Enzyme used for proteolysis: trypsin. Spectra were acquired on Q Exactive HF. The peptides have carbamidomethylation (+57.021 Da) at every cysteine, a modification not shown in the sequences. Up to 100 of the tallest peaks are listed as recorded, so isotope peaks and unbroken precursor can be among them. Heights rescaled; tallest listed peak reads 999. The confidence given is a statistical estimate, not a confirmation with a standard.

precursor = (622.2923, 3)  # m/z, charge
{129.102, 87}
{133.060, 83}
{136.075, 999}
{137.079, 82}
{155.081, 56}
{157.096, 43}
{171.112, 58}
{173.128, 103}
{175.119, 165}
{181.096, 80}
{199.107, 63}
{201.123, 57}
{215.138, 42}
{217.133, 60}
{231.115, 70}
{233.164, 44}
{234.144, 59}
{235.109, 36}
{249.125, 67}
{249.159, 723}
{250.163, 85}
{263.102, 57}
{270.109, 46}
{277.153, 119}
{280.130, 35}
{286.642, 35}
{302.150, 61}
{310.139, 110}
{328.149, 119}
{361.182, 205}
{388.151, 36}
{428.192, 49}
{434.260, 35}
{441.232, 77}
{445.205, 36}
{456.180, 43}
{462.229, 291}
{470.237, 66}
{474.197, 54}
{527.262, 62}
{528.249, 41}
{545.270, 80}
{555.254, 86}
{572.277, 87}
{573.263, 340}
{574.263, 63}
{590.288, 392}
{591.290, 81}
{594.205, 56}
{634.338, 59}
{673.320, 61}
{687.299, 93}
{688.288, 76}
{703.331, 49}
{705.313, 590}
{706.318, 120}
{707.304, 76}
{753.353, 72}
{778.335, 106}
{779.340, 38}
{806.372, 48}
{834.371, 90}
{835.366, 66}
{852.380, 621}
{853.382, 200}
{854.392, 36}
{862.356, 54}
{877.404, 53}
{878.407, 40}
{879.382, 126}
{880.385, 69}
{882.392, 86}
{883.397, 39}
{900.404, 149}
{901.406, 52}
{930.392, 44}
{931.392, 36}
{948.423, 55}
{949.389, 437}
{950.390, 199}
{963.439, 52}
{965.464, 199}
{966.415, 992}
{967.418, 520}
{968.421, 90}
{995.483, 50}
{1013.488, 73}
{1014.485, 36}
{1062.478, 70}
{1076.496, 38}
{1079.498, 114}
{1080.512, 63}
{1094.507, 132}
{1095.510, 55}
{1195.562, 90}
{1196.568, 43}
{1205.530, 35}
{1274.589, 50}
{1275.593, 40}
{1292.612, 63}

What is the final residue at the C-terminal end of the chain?
That is arginine (R).

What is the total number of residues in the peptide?
The peptide is 17 residues long.

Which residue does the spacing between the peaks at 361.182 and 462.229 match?
It works out to 101.047, which fits threonine (T) (residue mass 101.048).

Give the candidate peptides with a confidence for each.
VGDGPFPTELFDQTGER
Match probability: 99%

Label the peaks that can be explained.
a2 = 129.102, b2 = 157.096, y1 = 175.119, y3²⁺ = 181.096, DGP internal = 270.109, y5-H2O²⁺ = 286.642, GPF internal = 302.150, PTE-H2O internal = 310.139, PTE internal = 328.149, y3 = 361.182, PTEL internal = 441.232, y4-NH3 = 445.205, y4 = 462.229, a6 = 545.270, b6-H2O = 555.254, y5-H2O = 572.277, b6 = 573.263, b6 iso1 = 574.263, y5 = 590.288, y5 iso1 = 591.290, y6-H2O = 687.299, y6-NH3 = 688.288, PTELFD internal = 703.331, y6 = 705.313, y6 iso1 = 706.318, b8-H2O = 753.353, y7-H2O = 834.371, y7 = 852.380, y7 iso1 = 853.382, y7 iso2 = 854.392, b9-H2O = 882.392, b9-H2O iso1 = 883.397, b9 = 900.404, b9 iso1 = 901.406, y8 = 965.464, b10-H2O = 995.483, b10 = 1013.488, b10 iso1 = 1014.485, y9-H2O = 1076.496, y9 = 1094.507, y9 iso1 = 1095.510, y10 = 1195.562, y10 iso1 = 1196.568, y11-H2O = 1274.589, y11-H2O iso1 = 1275.593, y11 = 1292.612

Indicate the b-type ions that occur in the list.
b2, b6, b9 and b10.

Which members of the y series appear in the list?
y1, y3, y4, y5, y6, y7, y8, y9, y10 and y11.

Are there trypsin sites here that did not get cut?
No site was missed.